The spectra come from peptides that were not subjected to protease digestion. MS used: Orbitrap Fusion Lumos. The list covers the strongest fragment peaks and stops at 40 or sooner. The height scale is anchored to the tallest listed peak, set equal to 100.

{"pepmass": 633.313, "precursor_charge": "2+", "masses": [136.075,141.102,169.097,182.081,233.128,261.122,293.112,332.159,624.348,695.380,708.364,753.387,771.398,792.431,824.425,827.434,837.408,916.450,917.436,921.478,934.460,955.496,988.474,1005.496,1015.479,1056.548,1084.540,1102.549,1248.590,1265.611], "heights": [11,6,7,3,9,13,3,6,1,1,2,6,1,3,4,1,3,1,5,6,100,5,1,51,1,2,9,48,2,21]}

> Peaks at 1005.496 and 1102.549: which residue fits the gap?
A gap of 97.053 fits proline (P), residue mass 97.053.

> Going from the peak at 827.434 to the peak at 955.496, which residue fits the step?
The difference is 128.062, which corresponds to glutamine (Q), residue mass 128.059.

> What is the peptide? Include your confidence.
YPAPERLQEY - 99%

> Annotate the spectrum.
182.081 -> y1; 708.364 -> y5; 837.408 -> y6; 934.460 -> y7; 1005.496 -> y8; 1102.549 -> y9; 261.122 -> b2; 332.159 -> b3; 827.434 -> b7; 955.496 -> b8; 1084.540 -> b9; 293.112 -> y2-H2O; 916.450 -> y7-H2O; 917.436 -> y7-NH3; 988.474 -> y8-NH3; 233.128 -> a2; 1056.548 -> a9; 1265.611 -> parent; 141.102 -> internal PA-CO; 169.097 -> internal PA; 624.348 -> internal PERLQ; 753.387 -> internal PERLQE; 136.075 -> imm. Y